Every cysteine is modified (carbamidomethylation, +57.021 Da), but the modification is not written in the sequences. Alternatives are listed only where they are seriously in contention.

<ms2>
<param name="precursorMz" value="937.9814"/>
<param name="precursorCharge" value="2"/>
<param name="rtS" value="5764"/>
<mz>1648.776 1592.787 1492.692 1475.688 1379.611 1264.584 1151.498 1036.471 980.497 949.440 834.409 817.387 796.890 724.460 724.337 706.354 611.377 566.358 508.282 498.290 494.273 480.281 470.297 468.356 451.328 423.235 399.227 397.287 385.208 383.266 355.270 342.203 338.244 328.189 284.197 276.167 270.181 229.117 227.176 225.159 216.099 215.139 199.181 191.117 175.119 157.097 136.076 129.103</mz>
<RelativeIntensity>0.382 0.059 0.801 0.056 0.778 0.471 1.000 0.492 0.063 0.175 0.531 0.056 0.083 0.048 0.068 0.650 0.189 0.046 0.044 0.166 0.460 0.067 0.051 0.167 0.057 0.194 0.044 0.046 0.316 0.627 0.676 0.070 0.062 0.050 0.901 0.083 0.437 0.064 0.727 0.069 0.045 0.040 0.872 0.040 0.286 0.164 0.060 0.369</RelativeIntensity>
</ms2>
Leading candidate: LIGVLDIDSDQPDAFTR
Probability correct: 0.99
PTMs: none
Molecular formula: C82H131N21O29
Intensity explained: 90%
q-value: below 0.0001
Species: Paracoccus denitrificans
Measured neutral mass: 1873.948 Da
Interpreted peaks:
| m/z | ion |
|---|---|
| 129.103 | internal-GV-CO |
| 157.097 | internal-GV |
| 175.119 | y1 |
| 199.181 | a2 |
| 227.176 | b2 |
| 229.117 | internal-LD |
| 270.181 | internal-IGV |
| 276.167 | y2 |
| 284.197 | b3 |
| 328.189 | internal-VLD |
| 342.203 | internal-LDI |
| 355.270 | a4 |
| 383.266 | b4 |
| 385.208 | internal-GVLD |
| 423.235 | y3 |
| 494.273 | y4 |
| 611.377 | b6 |
| 706.354 | y6 |
| 724.460 | b7 |
| 817.387 | y7-NH3 |
| 834.409 | y7 |
| 949.440 | y8 |
| 1036.471 | y9 |
| 1151.498 | y10 |
| 1264.584 | y11 |
| 1379.611 | y12 |
| 1492.692 | y13 |
| 1648.776 | y15 |

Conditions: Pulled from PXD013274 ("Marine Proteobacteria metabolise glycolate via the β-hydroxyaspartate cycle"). The sample was sourced from Paracoccus denitrificans PD1222. Sample details: strain: PD1222; material: cells; time: mid-exponential phase; extract: SDS lysate, tryptic peptides (SP3). Protease: trypsin. Which instrument? Q Exactive.